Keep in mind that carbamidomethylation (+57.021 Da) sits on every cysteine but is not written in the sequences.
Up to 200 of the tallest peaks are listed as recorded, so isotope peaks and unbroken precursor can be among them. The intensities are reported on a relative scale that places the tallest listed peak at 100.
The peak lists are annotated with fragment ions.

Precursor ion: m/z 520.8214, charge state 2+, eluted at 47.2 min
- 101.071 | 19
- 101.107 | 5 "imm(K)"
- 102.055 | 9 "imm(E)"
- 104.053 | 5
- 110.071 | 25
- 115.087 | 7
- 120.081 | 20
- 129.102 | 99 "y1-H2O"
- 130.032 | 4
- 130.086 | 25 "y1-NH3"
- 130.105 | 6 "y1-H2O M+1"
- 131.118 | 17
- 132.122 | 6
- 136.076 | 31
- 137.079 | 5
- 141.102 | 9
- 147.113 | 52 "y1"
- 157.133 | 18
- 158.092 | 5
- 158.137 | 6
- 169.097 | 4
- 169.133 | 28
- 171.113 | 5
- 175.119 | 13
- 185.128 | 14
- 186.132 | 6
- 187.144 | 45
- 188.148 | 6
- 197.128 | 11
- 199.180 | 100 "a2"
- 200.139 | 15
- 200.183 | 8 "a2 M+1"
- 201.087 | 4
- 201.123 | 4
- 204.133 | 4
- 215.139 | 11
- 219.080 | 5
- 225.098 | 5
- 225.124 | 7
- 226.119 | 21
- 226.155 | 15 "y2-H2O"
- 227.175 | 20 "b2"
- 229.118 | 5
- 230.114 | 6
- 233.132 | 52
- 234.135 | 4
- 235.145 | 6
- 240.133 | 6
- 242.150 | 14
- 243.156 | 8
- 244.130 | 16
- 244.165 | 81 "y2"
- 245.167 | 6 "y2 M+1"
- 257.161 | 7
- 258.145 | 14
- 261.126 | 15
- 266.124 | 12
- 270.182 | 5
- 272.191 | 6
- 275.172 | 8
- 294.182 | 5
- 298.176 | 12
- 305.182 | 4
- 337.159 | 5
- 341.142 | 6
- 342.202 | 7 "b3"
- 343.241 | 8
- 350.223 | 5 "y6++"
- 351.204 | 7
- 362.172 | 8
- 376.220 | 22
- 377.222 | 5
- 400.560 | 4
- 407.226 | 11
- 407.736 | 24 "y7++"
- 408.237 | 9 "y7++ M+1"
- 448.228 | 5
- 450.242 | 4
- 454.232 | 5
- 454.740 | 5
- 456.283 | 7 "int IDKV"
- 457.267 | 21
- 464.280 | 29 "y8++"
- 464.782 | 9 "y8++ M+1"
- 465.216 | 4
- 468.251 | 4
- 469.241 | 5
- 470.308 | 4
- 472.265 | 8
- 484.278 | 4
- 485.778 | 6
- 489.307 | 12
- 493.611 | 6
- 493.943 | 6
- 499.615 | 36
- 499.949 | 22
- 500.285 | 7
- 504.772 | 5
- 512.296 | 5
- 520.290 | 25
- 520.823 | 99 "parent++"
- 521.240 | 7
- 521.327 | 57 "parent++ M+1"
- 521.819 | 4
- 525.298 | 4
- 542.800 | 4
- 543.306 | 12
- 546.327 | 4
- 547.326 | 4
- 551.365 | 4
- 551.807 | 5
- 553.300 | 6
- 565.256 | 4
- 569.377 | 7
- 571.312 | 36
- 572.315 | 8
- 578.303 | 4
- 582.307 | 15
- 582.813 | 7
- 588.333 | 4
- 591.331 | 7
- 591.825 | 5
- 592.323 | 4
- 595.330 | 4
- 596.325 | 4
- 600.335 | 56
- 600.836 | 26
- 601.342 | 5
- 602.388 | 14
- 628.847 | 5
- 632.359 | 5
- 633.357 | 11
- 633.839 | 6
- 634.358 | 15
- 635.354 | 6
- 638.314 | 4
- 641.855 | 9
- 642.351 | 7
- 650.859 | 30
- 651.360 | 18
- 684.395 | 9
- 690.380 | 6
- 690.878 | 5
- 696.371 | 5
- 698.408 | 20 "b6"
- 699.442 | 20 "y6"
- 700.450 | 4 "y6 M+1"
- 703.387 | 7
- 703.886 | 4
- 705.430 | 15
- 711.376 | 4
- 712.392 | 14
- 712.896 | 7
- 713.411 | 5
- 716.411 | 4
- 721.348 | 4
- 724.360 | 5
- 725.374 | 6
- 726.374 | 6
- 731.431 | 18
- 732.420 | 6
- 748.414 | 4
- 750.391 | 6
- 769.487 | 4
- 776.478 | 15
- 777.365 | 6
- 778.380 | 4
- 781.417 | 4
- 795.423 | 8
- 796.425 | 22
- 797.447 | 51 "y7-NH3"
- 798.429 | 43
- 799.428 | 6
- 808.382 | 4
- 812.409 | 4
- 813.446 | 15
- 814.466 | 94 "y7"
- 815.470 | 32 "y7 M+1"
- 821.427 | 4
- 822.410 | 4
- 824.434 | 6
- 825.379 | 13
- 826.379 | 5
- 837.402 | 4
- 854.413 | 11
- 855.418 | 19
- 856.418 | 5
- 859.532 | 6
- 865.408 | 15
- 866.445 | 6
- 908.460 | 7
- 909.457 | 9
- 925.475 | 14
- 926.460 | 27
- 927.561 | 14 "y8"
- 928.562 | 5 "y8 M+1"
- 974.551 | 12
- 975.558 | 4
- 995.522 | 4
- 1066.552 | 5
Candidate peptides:
1. LIDKVEVPK - 99%
Formula: C48H85N11O14; Mass error: +0.5 ppm; Bonds covered: 6 of 8; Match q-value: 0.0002
Looks chimeric with: M(ox)ITPQDKELLTQK, 3+, precursor 520.95. Ions: 261.13 [b2], 275.17 [y2], 362.17 [b3], 376.22 [y3], 489.31 [y4], 602.39 [y5], 731.43 [y6], 974.55 [y8]

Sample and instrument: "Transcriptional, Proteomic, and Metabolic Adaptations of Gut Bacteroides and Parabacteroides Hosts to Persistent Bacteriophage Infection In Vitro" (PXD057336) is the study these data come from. The protease used was trypsin. Data were collected with HCD fragmentation on Orbitrap Exploris 480.